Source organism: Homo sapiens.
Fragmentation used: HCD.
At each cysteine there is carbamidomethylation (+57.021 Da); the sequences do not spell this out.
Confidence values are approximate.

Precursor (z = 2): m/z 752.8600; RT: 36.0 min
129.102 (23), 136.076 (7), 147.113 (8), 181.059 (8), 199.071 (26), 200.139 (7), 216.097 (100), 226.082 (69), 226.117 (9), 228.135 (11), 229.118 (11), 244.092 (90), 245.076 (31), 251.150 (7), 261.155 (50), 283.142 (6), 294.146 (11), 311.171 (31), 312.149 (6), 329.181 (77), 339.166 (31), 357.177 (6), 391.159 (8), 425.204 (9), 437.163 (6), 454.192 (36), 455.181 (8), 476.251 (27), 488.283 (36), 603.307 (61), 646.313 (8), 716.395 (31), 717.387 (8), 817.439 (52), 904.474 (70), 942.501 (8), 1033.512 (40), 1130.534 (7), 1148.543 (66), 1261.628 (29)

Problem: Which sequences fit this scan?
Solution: ENLDESTIDNLNK (99%)

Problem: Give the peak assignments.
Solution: a(2) 216.097 | b(2) 244.092 | a(3) 329.181 | y(8) 904.474 | b(2)-H2O 226.082 | y(10) 1148.543 | y(5) 603.307 | y(7) 817.439 | y(2) 261.155 | y(9) 1033.512 | b(4)-H2O 454.192 | y(4) 488.283 | internal-DE 245.076 | y(6) 716.395 | b(3)-H2O 339.166 | y(11) 1261.628 | y(1)-H2O 129.102 | internal-LD 229.118 | internal-NL 228.135 | y(1) 147.113 | b(4)-NH3 455.181 | y(10)-H2O 1130.534 | internal-NL-CO 200.139 | b(3) 357.177

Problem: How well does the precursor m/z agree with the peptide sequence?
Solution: The calculated value is m/z 752.8599, and the resulting error is +0.1 ppm.

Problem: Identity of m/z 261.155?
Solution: Peak m/z 261.155 -> y(2): the last 2 residues (NK), charge 1+.

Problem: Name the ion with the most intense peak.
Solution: Ion a(2) is the peak at m/z 216.097: the first 2 residues (EN), charge 1+, minus CO.